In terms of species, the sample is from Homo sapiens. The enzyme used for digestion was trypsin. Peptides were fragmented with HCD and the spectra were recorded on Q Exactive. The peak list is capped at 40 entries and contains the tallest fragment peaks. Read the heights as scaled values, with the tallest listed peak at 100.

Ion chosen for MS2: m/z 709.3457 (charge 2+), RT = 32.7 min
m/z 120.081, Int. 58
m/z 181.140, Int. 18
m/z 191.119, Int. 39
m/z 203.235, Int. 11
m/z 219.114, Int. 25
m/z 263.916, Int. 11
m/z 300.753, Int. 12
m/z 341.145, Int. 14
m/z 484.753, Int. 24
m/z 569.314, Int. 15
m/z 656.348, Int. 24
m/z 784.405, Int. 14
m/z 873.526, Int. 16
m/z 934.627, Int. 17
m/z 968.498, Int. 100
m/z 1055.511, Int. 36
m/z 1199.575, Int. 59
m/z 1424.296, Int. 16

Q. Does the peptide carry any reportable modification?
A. Yes, modified as follows: a heavy SILAC label on R14.

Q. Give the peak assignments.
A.
181.140  y1
569.314  y5
656.348  y6
784.405  y7
968.498  y9
484.753  y9++
1055.511  y10
1199.575  y12
219.114  b2
191.119  a2
120.081  imm(F)

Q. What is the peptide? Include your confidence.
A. FAGSSPSQSSMVAR(+6) - 0.99

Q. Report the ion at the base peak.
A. The ion y9 accounts for m/z 968.498: the last 9 residues (PSQSSMVAR), charge 1+.

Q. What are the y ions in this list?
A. y1, y5, y6, y7, y9, y10 and y12.

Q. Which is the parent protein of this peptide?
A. Interleukin-1 receptor-associated kinase 1 (IRAK1, P51617), residues 367 to 380.